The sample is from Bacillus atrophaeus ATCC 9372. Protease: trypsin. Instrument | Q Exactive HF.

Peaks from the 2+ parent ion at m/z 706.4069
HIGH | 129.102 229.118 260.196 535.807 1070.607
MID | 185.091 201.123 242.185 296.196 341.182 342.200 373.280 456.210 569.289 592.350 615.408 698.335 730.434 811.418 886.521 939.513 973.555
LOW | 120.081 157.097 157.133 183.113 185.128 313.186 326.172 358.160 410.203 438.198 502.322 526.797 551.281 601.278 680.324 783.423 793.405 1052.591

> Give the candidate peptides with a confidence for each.
LDLPSGVDIEIKL (confident, 99%)

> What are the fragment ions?
| m/z | ion |
|---|---|
| 129.102 | int. GV-CO |
| 157.097 | int. GV |
| 185.091 | int. PS |
| 201.123 | a2 |
| 229.118 | b2 |
| 242.185 | y2-H2O |
| 260.196 | y2 |
| 326.172 | int. DLP |
| 341.182 | int. PSGV |
| 342.200 | b3 |
| 358.160 | int. DIE |
| 373.280 | y3 |
| 456.210 | int. PSGVD |
| 502.322 | y4 |
| 526.797 | y10-H2O²⁺ |
| 535.807 | y10²⁺ |
| 569.289 | int. PSGVDI |
| 592.350 | y11²⁺ |
| 615.408 | y5 |
| 730.434 | y6 |
| 886.521 | y8 |
| 973.555 | y9 |
| 1052.591 | y10-H2O |
| 1070.607 | y10 |

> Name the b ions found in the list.
b2 and b3.